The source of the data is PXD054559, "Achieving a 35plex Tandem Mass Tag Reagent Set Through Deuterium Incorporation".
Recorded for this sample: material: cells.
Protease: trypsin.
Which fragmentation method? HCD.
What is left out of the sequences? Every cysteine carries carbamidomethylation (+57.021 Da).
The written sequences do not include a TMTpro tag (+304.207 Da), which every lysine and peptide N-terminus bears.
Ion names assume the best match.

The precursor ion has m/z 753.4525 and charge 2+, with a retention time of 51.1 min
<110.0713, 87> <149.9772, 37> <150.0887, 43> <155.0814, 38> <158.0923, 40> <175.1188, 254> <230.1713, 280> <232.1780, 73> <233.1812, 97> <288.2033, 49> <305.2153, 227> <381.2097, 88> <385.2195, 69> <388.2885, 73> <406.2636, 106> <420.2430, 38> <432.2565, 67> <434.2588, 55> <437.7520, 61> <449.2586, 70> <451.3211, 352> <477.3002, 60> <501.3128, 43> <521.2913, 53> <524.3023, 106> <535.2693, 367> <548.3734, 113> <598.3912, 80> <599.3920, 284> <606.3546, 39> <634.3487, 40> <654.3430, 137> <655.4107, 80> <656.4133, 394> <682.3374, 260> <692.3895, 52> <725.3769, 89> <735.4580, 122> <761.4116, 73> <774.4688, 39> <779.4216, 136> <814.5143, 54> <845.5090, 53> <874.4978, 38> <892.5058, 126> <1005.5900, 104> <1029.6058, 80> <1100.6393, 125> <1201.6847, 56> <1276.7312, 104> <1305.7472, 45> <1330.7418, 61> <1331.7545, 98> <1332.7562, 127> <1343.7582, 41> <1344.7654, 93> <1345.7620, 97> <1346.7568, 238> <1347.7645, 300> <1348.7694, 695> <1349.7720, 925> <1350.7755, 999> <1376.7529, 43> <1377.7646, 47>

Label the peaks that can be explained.
* 175.1188 = y1
* 288.2033 = y2
* 501.3128 = y4
* 814.5143 = y7
* 1029.6058 = y9
* 1100.6393 = y10
* 406.2636 = b1
* 477.3002 = b2
* 692.3895 = b4
* 779.4216 = b5
* 892.5058 = b6
* 1005.5900 = b7
* 158.0923 = y1-NH3
* 385.2195 = y3-NH3
* 761.4116 = b5-H2O
* 874.4978 = b6-H2O
* 1201.6847 = b9-NH3
* 305.2153 = tag ion

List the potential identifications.
TASQSLLVNLR [99%]

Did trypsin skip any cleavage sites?
No missed cleavages.

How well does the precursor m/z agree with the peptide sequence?
The mass error is +0.4 ppm, as the calculated m/z is 753.4522.

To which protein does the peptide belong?
DNA-binding protein SATB1 (SATB1, Q01826), residues 417 to 427; number of other genes with the same peptide: 1.

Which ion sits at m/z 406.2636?
m/z 406.2636 is due to b1, that is, the first residue (T), charge 1+.